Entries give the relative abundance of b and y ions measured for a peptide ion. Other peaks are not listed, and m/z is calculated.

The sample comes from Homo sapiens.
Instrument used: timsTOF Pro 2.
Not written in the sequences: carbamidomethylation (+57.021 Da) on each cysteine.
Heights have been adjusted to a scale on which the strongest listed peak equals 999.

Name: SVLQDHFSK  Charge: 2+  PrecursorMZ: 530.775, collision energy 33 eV
{381.213, 999} "y(3)"
{633.299, 999} "y(5)"
{827.405, 924} "b(7)"
{874.442, 820} "y(7)"
{914.437, 745} "b(8)"
{761.358, 626} "y(6)"
{300.192, 537} "b(3)"
{518.272, 507} "y(4)"

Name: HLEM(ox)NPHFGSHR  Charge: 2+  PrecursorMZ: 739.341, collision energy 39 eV
{1098.490, 999} "y(9)"
{603.300, 889} "y(5)"
{740.359, 819} "y(6)"
{251.150, 769} "b(2)"
{837.411, 729} "y(7)"
{380.193, 719} "b(3)"
{312.178, 559} "y(2)"
{951.454, 559} "y(8)"
{456.231, 549} "y(4)"
{527.228, 529} "b(4)"
{1022.451, 470} "b(8)"
{641.271, 430} "b(5)"
{399.210, 420} "y(3)"
{1227.532, 420} "y(10)"
{875.383, 230} "b(7)"
{1340.616, 230} "y(11)"

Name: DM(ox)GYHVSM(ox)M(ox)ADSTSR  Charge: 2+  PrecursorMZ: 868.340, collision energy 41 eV
{1116.466, 999} "y(10)"
{719.282, 954} "b(6)"
{1017.398, 757} "y(9)"
{1286.449, 726} "b(11)"
{783.330, 545} "y(7)"
{636.295, 469} "y(6)"
{953.349, 272} "b(8)"

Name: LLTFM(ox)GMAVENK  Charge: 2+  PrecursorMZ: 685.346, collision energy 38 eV
{748.366, 999} "y(7)"
{1042.470, 764} "y(9)"
{328.223, 739} "b(3)"
{489.267, 697} "y(4)"
{895.401, 672} "y(8)"
{390.198, 646} "y(3)"
{560.304, 638} "y(5)"
{1143.517, 579} "y(10)"
{810.389, 562} "b(7)"
{227.175, 529} "b(2)"
{1256.601, 495} "y(11)"
{881.426, 411} "b(8)"
{1223.580, 294} "b(11)"
{622.327, 260} "b(5)"
{691.344, 227} "y(6)"
{1109.537, 76} "b(10)"